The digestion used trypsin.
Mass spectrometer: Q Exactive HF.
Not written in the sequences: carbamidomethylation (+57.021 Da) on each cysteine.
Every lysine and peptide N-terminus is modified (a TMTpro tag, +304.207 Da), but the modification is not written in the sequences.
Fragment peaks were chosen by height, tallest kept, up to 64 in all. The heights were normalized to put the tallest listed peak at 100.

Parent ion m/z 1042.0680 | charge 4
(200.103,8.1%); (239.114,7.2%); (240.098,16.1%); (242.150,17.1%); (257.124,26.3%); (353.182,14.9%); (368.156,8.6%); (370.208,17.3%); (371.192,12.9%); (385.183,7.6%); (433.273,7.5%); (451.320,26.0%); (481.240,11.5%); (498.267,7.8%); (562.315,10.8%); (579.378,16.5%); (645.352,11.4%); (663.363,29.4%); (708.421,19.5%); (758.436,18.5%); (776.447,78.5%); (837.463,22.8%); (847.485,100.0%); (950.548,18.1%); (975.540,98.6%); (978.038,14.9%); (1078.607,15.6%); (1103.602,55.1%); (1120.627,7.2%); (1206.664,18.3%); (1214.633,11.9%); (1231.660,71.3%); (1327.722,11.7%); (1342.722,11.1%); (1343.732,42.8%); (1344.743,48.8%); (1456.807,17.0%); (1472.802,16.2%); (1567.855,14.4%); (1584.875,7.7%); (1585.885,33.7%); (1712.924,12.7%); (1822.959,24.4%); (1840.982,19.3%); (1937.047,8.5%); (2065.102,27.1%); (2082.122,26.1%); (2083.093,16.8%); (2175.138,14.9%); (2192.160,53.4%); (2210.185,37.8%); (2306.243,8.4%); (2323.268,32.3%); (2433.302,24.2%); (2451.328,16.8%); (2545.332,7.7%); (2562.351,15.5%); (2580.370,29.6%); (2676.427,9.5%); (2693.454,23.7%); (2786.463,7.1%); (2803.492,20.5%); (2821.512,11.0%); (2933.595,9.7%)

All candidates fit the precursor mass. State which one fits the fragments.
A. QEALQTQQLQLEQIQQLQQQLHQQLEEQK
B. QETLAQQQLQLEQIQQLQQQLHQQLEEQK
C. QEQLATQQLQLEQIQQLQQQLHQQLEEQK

B; QETLAQQQLQLEQIQQLQQQLHQQLEEQK. For the b and y ions, the match counts are 27 for A, 30 for B and 27 for C.

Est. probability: 0.99
Ions assigned: {"b5": 847.485, "b6": 975.540, "b4": 776.447, "b8": 1231.660, "b7": 1103.602, "y15-H2O": 2192.160, "b9": 1344.743, "y8": 1343.732, "y15": 2210.185, "b11": 1585.885, "y16": 2323.268, "y18": 2580.370, "b3": 663.363, "y14-NH3": 2065.102, "internal QQ": 257.124, "y14": 2082.122, "y1": 451.320, "y12-H2O": 1822.959, "y17-H2O": 2433.302, "y19": 2693.454, "y4": 837.463, "y20-H2O": 2803.492, "y3": 708.421, "y12": 1840.982, "b4-H2O": 758.436, "y7": 1206.664, "y5": 950.548, "internal QQL": 370.208, "internal QL": 242.150, "y9": 1456.807, "y17": 2451.328, "y2": 579.378, "b10": 1472.802, "y6": 1078.607, "y18-H2O": 2562.351, "internal QLE-H2O": 353.182, "internal QLE": 371.192, "y11": 1712.924, "b8-NH3": 1214.633, "b9-NH3": 1327.722, "b3-H2O": 645.352, "y20": 2821.512, "b2": 562.315, "y19-NH3": 2676.427, "y13-NH3": 1937.047, "y16-NH3": 2306.243, "internal AQ": 200.103, "internal QQQL": 498.267, "y10": 1584.875, "internal QQQ": 385.183, "b1": 433.273}